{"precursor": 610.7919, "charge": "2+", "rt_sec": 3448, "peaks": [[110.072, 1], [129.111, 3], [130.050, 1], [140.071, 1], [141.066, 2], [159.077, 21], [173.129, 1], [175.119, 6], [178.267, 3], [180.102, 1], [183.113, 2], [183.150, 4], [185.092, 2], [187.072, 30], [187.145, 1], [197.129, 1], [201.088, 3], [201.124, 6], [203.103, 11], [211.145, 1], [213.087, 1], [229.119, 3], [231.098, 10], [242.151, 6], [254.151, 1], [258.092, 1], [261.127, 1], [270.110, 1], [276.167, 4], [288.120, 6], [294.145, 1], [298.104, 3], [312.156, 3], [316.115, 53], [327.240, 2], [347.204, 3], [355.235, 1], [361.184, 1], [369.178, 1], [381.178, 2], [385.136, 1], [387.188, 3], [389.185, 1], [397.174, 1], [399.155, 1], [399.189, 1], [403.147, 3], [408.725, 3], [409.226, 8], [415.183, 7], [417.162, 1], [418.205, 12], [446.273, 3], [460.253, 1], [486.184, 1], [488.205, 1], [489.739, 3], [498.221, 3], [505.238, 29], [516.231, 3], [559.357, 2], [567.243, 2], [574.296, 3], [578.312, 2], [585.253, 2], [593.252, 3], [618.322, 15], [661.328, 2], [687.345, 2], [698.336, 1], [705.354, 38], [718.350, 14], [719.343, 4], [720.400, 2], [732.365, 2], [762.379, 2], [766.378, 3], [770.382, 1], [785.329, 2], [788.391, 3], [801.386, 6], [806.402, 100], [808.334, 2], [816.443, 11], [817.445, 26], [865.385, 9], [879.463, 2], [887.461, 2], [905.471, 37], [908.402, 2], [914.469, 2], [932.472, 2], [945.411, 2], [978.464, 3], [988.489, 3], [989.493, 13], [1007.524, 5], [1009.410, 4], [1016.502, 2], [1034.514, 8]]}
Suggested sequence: DAEVTSLSGGER - 99%
Modifications: none | Chemical formula: C48H81N15O22 | Share of listed intensity explained: 63% | Taxon: Rhizobium etli | Order not shown by the fragments: D1-A2, G10-E11
What each peak is: 159.077: a_2; 173.129: int. VT-CO; 175.119: y_1; 183.113: int. VT-H2O; 187.072: b_2; 201.088: int. AE; 201.124: int. VT; 229.119: int. EV; 288.120: a_3; 298.104: b_3-H2O; 316.115: b_3; 361.184: y_3; 387.188: a_4; 397.174: b_4-H2O; 415.183: b_4; 418.205: y_4; 498.221: b_5-H2O; 505.238: y_5; 516.231: b_5; 585.253: b_6-H2O; 618.322: y_6; 687.345: y_7-H2O; 698.336: b_7-H2O; 705.354: y_7; 788.391: y_8-H2O; 806.402: y_8; 887.461: y_9-H2O; 905.471: y_9; 1016.502: y_10-H2O; 1034.514: y_10
Probable second peptide in the scan: TEGDPC(+57.02)IVTAR, charge 2, m/z 609.79; its peaks: 231.098: b_2; 347.204: y_3; 403.147: b_4; 446.273: y_4; 559.357: y_5; 816.443: y_7; 988.489: y_9

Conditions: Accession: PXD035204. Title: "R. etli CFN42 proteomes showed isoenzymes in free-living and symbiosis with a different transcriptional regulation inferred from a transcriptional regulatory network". Source organism: Rhizobium etli CFN 42. Sample conditions: strain: CFN42; material: free-living cells; setting: free-living culture; time: 6 h growth; medium: minimal medium with ammonium chloride and succinate. Digestion: trypsin. Data were collected with HCD fragmentation on LTQ.